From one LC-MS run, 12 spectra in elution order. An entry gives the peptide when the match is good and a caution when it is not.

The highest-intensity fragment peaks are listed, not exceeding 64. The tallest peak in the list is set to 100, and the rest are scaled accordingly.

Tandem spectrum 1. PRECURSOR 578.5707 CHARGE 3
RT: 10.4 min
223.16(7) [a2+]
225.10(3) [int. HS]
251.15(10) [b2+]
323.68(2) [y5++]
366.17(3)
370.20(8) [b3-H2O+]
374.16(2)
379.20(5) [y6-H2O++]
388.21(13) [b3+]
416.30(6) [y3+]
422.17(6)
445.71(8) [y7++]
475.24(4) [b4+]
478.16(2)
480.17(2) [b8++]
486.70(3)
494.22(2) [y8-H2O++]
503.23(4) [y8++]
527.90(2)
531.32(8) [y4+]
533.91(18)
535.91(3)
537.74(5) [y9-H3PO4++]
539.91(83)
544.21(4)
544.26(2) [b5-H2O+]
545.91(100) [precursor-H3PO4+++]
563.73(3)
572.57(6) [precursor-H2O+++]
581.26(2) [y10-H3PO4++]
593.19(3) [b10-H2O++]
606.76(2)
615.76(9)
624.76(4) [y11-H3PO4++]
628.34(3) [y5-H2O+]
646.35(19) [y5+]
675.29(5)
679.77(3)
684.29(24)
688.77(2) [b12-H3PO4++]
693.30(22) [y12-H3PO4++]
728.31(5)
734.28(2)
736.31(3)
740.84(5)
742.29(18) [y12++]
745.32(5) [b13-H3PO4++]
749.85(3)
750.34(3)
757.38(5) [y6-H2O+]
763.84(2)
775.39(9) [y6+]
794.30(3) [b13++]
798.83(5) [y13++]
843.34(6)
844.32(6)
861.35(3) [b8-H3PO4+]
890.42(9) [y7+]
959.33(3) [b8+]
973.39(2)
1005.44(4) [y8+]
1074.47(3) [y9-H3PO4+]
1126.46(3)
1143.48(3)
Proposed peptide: HLHSSS[Phospho]DDEDDRLK (high, 90%) or HLHSS[Phospho]SDDEDDRLK (very low, 5%)
Monoisotopic mass: 1732.7054 Da
Protein: Serine/threonine-protein phosphatase 6 regulatory subunit 1 (PPP6R1, Q9UPN7)
Cleavage: one end was not made by the enzyme

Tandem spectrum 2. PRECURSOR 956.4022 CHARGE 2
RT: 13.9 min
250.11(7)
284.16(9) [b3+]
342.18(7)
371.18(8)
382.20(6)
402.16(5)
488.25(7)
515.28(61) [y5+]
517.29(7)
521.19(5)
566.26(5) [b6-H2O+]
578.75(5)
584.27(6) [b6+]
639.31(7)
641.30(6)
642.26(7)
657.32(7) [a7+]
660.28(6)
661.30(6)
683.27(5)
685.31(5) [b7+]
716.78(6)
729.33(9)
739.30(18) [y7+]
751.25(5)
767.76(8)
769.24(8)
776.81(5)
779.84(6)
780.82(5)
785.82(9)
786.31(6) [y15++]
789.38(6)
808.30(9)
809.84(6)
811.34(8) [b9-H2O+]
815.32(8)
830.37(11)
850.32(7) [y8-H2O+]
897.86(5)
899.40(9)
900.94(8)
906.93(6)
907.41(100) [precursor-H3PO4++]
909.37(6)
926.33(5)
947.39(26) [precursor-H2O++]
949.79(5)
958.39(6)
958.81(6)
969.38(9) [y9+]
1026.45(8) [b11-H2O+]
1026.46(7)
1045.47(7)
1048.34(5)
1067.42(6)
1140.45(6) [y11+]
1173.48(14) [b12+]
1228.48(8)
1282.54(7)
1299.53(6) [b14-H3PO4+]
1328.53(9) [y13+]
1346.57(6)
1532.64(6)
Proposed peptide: PVSGQDTSGNTEGS[Phospho]PAAEK (moderate, 70%)

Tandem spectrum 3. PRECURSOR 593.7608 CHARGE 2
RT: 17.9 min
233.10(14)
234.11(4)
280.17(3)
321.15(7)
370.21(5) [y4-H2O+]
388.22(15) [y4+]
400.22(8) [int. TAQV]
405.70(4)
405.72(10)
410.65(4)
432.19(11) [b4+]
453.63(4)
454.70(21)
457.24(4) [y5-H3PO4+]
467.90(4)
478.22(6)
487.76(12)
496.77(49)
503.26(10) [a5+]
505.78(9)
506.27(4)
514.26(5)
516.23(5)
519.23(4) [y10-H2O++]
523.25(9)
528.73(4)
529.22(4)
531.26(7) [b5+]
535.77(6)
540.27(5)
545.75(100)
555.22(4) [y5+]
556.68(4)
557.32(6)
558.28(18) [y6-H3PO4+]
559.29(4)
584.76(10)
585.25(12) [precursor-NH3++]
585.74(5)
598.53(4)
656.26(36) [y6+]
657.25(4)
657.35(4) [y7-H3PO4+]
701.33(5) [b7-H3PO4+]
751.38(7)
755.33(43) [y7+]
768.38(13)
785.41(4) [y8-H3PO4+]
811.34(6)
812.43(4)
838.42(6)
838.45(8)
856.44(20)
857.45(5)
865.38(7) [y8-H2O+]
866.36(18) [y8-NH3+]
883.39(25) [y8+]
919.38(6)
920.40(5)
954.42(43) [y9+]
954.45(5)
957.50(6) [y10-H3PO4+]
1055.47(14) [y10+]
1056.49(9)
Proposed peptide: MTAQVTS[Phospho]PSGK (very high, 98%)
Monoisotopic mass: 1185.5101 Da
Cleavage: one end was not made by the enzyme

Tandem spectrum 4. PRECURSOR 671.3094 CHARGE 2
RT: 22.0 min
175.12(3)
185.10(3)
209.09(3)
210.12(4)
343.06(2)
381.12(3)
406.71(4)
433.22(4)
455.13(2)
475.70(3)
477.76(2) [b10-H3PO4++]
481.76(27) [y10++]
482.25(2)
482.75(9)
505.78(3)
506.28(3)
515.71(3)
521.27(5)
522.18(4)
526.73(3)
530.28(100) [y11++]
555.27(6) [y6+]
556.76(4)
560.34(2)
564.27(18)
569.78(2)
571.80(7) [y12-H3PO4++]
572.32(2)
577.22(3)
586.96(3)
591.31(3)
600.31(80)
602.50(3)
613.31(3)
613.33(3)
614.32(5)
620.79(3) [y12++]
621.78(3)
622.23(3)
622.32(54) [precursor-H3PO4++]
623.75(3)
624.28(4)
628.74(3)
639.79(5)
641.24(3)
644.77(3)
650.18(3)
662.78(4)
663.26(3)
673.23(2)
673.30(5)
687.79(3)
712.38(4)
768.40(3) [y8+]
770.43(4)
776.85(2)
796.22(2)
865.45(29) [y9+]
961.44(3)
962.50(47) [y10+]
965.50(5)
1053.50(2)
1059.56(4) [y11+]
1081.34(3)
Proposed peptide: TT[Phospho]PPPGRPPAPSS (high, 95%)
Monoisotopic mass: 1340.6126 Da
Protein: Protein LRATD2 (LRATD2, Q96KN1)
Cleavage: one end was not made by the enzyme

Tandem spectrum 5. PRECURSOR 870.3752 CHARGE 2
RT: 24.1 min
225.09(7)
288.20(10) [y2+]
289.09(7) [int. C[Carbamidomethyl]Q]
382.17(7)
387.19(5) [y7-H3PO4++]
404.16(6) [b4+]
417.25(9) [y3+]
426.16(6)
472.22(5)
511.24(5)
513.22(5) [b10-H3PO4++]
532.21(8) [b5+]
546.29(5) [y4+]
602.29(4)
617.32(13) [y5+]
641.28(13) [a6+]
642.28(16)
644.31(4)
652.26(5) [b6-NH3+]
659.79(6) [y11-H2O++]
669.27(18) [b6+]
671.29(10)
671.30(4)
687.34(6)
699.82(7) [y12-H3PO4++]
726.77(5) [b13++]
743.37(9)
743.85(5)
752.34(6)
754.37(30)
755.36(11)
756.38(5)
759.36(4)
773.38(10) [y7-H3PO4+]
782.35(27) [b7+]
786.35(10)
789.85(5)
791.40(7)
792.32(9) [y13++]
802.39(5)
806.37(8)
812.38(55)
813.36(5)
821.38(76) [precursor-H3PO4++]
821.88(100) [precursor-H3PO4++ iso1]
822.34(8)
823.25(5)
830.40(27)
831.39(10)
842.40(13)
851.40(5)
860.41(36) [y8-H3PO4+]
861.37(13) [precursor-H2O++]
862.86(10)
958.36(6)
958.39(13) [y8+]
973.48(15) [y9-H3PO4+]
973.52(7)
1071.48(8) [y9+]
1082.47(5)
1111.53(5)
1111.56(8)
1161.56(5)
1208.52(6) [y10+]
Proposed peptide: VGSC[Carbamidomethyl]QHLSSS[Phospho]AEELR (low, 60%) or VGSC[Carbamidomethyl]QHLSS[Phospho]SAEELR (very low, 30%) or VGSC[Carbamidomethyl]QHLS[Phospho]SSAEELR (very low, 10%)
Protein: Potassium voltage-gated channel subfamily A member 3 (KCNA3, P22001)

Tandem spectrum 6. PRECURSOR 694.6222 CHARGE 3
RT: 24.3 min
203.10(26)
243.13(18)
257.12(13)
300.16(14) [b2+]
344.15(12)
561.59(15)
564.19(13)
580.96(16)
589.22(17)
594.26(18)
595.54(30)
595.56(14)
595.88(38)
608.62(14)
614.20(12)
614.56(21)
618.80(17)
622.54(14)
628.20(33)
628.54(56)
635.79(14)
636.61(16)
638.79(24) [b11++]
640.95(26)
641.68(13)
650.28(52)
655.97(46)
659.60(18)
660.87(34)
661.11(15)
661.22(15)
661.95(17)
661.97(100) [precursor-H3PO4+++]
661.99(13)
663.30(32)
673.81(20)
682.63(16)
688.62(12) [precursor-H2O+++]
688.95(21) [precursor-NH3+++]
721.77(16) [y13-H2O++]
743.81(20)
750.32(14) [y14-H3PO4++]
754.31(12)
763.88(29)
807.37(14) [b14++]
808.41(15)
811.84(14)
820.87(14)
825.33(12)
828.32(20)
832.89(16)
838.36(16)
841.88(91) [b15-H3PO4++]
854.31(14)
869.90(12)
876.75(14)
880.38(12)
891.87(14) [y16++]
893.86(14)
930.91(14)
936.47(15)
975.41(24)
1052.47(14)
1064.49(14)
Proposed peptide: LWQGHHATESEHSLS[Phospho]PAD (very low, 30%) or LWQGHHATESEHS[Phospho]LSPAD (very low, 5%)

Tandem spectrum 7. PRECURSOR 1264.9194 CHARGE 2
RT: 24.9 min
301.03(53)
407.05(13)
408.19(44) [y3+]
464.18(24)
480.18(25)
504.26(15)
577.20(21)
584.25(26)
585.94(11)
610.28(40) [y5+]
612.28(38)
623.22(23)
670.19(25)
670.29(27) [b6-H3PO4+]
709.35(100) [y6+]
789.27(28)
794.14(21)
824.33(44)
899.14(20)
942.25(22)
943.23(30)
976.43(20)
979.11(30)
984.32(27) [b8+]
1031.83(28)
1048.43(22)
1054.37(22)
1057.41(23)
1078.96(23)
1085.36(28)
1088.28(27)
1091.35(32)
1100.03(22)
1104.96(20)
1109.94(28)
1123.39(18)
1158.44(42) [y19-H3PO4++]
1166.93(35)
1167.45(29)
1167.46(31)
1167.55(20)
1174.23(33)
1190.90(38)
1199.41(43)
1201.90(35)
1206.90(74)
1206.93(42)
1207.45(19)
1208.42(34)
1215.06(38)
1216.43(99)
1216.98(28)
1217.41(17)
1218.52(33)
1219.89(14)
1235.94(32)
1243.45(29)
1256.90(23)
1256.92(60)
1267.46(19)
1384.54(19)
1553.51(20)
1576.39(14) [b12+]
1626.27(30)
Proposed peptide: DDRS[Phospho]DVESS[Phospho]S[Phospho]EEEDVTTC[Carbamidomethyl]TK (very low, 25%) or DDRSDVES[Phospho]S[Phospho]S[Phospho]EEEDVTTC[Carbamidomethyl]TK (very low, 15%) or DDRS[Phospho]DVES[Phospho]S[Phospho]SEEEDVTTC[Carbamidomethyl]TK (very low, 10%) or DDRS[Phospho]DVES[Phospho]SS[Phospho]EEEDVTTC[Carbamidomethyl]TK (very low, 10%)

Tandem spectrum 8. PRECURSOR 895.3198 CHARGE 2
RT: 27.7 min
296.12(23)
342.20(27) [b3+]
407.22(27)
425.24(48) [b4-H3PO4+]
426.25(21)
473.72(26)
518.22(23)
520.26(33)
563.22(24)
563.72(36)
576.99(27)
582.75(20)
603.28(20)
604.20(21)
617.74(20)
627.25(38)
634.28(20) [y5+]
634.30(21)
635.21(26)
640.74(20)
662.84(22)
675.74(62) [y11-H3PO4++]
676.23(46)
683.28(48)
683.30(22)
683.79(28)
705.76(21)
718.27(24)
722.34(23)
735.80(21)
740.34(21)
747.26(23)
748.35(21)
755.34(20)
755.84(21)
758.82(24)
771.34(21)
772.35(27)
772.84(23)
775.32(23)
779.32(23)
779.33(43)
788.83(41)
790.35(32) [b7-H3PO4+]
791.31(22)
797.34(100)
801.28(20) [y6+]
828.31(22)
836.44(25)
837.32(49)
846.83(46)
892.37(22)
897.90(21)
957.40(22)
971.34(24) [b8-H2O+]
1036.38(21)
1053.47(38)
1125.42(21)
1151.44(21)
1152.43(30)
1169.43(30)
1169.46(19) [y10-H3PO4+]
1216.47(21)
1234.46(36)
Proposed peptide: EVLT[Phospho]PTS[Phospho]TS[Phospho]DNETR (low, 60%) or EVLT[Phospho]PTST[Phospho]S[Phospho]DNETR (very low, 10%) or EVLT[Phospho]PT[Phospho]STS[Phospho]DNETR (very low, 5%)

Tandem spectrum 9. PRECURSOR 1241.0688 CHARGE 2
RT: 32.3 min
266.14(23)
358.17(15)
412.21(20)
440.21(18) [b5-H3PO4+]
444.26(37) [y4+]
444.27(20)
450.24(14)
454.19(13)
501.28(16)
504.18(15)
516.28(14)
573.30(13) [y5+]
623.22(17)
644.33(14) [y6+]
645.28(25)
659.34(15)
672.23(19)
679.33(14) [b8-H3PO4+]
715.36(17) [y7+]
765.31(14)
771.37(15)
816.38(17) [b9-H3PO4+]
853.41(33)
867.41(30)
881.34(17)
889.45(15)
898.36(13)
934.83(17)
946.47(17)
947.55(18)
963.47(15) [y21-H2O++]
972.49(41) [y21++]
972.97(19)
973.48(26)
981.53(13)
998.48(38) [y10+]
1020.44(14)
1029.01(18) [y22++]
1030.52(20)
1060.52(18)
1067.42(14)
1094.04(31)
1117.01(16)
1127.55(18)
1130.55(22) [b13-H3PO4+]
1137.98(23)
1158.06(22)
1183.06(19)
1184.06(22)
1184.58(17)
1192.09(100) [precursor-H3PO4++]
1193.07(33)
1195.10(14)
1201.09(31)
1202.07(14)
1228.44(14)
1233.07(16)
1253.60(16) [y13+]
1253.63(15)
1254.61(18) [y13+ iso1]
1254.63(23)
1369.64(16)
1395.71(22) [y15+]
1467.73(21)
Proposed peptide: S[Phospho]AGELPAAHTAAAPGTPGEAAETPAR (high, 90%)
Monoisotopic mass: 2480.1333 Da
Protein: SH2B adapter protein 3 (SH2B3, Q9UQQ2)

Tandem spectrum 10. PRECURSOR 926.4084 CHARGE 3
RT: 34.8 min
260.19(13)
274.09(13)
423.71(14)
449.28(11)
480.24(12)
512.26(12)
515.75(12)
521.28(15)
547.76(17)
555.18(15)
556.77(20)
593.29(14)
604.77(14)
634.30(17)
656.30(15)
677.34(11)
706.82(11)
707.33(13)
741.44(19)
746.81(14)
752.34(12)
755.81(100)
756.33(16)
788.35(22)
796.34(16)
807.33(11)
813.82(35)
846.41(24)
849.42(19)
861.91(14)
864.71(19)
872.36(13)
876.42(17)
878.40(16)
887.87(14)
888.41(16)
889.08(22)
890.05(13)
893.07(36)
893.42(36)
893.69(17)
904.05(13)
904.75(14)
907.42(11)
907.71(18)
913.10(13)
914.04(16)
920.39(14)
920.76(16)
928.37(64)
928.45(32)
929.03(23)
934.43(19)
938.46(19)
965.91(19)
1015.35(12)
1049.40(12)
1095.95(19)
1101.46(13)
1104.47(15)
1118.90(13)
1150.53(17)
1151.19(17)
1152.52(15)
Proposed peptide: not identified

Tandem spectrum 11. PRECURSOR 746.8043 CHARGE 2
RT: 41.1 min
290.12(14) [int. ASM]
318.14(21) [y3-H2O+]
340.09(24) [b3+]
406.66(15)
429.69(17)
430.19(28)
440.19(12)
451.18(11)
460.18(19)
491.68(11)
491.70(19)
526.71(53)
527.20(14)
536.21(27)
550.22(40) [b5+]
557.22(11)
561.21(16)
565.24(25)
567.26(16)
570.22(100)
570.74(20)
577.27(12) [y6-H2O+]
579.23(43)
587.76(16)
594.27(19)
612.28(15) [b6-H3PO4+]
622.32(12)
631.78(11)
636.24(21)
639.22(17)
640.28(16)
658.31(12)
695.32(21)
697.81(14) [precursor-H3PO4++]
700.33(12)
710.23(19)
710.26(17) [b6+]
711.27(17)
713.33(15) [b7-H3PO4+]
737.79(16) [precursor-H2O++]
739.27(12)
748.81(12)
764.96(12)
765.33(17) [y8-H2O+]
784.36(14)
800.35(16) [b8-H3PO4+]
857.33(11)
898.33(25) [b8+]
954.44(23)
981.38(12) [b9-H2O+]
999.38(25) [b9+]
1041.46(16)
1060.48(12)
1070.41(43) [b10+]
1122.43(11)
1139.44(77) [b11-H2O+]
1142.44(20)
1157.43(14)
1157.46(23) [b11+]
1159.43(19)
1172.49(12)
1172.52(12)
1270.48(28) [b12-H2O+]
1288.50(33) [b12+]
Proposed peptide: ATS[Phospho]PLC[Carbamidomethyl]TSTASMVS (high, 90%) or AT[Phospho]SPLC[Carbamidomethyl]TSTASMVS (very low, 10%)
Monoisotopic mass: 1491.5986 Da
Protein: CAP-Gly domain-containing linker protein 1 (CLIP1, P30622)
Cleavage: one end was not made by the enzyme

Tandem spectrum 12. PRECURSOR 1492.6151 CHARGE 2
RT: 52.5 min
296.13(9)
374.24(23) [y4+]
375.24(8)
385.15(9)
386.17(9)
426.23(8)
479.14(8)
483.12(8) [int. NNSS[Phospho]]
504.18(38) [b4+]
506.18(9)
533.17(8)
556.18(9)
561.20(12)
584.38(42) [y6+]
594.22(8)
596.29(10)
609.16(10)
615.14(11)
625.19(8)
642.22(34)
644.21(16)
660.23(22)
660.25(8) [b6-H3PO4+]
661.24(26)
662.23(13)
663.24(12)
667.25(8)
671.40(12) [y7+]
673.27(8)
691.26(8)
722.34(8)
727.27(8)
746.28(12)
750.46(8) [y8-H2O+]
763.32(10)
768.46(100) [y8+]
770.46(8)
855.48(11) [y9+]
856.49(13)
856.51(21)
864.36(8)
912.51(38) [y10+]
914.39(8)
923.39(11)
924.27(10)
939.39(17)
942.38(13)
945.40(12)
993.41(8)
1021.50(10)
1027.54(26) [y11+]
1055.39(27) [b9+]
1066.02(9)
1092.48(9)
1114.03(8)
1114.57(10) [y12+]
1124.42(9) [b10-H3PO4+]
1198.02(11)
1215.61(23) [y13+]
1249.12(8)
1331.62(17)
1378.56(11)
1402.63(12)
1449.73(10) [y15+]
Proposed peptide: M[Oxidation]QNNSS[Phospho]PSIS[Phospho]PNTSFTSDGSPSPLGGIK with an M+1 precursor (low, 50%) or M[Oxidation]QNNS[Phospho]SPSIS[Phospho]PNTSFTSDGSPSPLGGIK with an M+1 precursor (very low, 10%) or M[Oxidation]QNNSS[Phospho]PSISPNT[Phospho]SFTSDGSPSPLGGIK with an M+1 precursor (very low, 10%) or M[Oxidation]QNNSSPS[Phospho]IS[Phospho]PNTSFTSDGSPSPLGGIK with an M+1 precursor (very low, 5%)

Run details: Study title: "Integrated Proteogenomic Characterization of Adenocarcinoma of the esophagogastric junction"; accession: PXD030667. Species of origin: Homo sapiens. Enzyme used for proteolysis: trypsin. Run on autoflex.